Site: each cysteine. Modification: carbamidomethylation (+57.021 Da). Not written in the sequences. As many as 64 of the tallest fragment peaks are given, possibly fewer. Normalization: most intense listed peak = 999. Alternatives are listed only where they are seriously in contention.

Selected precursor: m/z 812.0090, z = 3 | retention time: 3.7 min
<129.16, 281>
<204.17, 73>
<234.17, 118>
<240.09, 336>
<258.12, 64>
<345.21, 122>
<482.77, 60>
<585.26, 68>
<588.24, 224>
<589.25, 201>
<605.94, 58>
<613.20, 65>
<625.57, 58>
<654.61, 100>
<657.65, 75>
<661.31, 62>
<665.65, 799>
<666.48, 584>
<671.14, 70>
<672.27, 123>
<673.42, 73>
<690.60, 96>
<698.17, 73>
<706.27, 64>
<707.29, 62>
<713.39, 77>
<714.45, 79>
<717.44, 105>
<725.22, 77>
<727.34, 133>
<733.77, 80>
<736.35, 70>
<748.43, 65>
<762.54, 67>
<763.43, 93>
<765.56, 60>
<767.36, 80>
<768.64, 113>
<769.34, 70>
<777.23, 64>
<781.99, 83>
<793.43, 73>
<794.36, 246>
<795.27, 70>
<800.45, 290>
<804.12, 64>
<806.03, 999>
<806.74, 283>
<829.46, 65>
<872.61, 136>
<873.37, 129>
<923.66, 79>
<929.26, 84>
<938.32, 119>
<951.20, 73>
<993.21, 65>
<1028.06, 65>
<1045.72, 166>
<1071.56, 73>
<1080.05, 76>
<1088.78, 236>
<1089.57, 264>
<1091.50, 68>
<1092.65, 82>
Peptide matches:
#1 EKSSQ[Deamidated]ESGEETGSQ[Deamidated]ENHPQESK - 0.45
#2 EKSSQ[Deamidated]ESGEETGSQEN[Deamidated]HPQESK - 0.25
#3 EKSSQESGEETGSQ[Deamidated]EN[Deamidated]HPQESK - 0.15
#4 anything else - 0.15
Too few site-determining ions to place the modification firmly.
Protein: Secretogranin-1 (CHGB, P05060); Residues: 233-254; Species: Homo sapiens; Precursor neutral mass: 2433.005 Da
What each peak is (top candidate):
ion	m/z
y_1-H2O	129.16
y_2	234.17
b_2-H2O	240.09
b_2	258.12
b_3	345.21
y_5	588.24
b_6-H2O or y_12 2+	672.27
y_13-H2O 2+	727.34
b_14 2+	733.77
y_13 2+	736.35
b_7	777.23
precursor-H2O 3+	806.03
y_15 2+	829.46
y_19 2+	1045.72
y_20 2+	1088.78
b_10 or b_20-NH3 2+	1092.65

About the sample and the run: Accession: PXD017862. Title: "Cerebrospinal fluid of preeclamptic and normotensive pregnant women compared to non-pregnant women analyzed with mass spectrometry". The sample material stems from Homo sapiens. The sample: material: cerebrospinal fluid. The digestion used trypsin. Tandem mass spectra were obtained on Orbitrap Fusion Lumos by means of HCD fragmentation. The fragment scans are low resolution (about ±0.5 m/z).